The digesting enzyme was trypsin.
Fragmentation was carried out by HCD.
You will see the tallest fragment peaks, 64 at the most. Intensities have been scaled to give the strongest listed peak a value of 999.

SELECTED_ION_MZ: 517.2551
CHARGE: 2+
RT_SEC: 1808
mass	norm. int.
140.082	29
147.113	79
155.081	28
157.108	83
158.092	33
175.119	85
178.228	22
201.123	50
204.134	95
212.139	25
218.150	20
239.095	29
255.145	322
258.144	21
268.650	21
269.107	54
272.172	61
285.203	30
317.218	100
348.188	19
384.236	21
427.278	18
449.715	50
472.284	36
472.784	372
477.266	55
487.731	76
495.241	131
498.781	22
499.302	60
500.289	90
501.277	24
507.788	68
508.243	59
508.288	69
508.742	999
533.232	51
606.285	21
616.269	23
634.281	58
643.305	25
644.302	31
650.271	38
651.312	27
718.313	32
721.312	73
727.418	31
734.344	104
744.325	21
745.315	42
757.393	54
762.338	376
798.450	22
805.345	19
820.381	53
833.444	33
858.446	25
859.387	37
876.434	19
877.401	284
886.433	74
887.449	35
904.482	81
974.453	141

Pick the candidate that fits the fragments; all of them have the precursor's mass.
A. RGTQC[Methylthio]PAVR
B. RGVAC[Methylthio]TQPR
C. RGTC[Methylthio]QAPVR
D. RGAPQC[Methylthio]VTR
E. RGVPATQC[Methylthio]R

Candidate B, RGVAC[Methylthio]TQPR. In terms of matched b and y ions, the counts are 4 for A, 12 for B, 4 for C, 4 for D and 5 for E.

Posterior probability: 0.99
Peak labels:
| m/z | ion |
|---|---|
| 175.119 | y1 |
| 272.172 | y2 |
| 501.277 | y4 |
| 650.271 | y5 |
| 721.312 | y6 |
| 820.381 | y7 |
| 877.401 | y8 |
| 384.236 | b4 |
| 533.232 | b5 |
| 634.281 | b6 |
| 762.338 | b7 |
| 859.387 | b8 |
| 157.108 | y1-H2O |
| 158.092 | y1-NH3 |
| 255.145 | y2-NH3 |
| 616.269 | b6-H2O |
| 744.325 | b7-H2O |
| 745.315 | b7-NH3 |
| 285.203 | a3 |
| 606.285 | a6 |
| 734.344 | a7 |
| 508.742 | p-NH3++ |